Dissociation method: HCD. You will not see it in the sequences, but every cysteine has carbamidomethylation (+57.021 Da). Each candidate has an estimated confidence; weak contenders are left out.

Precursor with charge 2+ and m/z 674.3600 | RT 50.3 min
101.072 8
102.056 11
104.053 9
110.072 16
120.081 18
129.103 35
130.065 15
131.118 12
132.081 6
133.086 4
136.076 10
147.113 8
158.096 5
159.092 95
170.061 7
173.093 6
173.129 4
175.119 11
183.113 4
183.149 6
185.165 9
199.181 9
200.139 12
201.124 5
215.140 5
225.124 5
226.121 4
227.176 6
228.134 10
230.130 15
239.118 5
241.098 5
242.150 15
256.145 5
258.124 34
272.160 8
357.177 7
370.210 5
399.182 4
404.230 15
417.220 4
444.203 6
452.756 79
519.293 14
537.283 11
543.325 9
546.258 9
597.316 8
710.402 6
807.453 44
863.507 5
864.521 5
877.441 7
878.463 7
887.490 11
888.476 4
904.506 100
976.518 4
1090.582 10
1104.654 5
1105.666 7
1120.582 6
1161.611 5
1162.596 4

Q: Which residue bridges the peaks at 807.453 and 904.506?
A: Observed 97.053, residue mass 97.053, matched to proline (P).

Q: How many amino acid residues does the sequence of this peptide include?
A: 11 residues in total.

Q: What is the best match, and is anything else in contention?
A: WAWPPIFFGAR
Probability: 90%
Also possible: nothing close

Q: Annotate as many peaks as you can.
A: 120.081: immonium F; 159.092: immonium W; 175.119: y1; 230.130: a2; 258.124: b2; 404.230: y7++; 444.203: b3; 452.756: y8++; 537.283: y9-NH3++; 597.316: y5; 710.402: y6; 807.453: y7; 904.506: y8; 1090.582: y9

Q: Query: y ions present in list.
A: y1, y5, y6, y7, y8 and y9.

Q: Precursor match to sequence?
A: Taking 674.3535 as the calculated m/z, the error equals +9.7 ppm.

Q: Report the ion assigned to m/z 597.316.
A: The m/z 597.316 peak is y5, meaning the last 5 residues (FFGAR), charge 1+.